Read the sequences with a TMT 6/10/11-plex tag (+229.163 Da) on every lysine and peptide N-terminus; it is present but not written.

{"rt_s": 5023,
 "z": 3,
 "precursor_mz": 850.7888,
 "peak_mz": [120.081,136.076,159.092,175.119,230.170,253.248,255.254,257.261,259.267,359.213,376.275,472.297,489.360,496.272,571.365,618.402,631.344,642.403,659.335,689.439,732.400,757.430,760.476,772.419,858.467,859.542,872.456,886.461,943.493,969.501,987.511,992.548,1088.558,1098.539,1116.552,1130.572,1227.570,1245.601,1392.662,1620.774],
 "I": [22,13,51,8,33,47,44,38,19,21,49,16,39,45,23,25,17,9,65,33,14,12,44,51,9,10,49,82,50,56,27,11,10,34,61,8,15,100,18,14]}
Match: EHYLNTEEFIDAVAAELK
ID confidence: 99%
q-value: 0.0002; Precursor neutral mass: 2549.345 Da; Order not shown by the fragments: I10-D11
Annotated peaks:
120.081	imm F
136.076	imm Y
230.170	whole tag
359.213	b1
376.275	y1
489.360	y2
496.272	b2
618.402	y3
631.344	a3
659.335	b3
689.439	y4
760.476	y5
772.419	b4
858.467	a5
859.542	y6
886.461	b5
969.501	b6-H2O
987.511	b6
1088.558	a7
1098.539	b7-H2O
1116.552	b7
1245.601	b8
1392.662	b9
1620.774	b11

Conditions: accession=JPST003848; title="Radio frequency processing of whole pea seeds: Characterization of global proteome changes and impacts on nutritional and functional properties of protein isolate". Species: Lathyrus oleraceus subsp. oleraceus. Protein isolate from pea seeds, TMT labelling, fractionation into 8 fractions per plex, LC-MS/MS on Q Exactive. Recorded for this sample: material: seed protein isolate. The digestion used trypsin. The mass spectrometer used for acquisition was Q Exactive.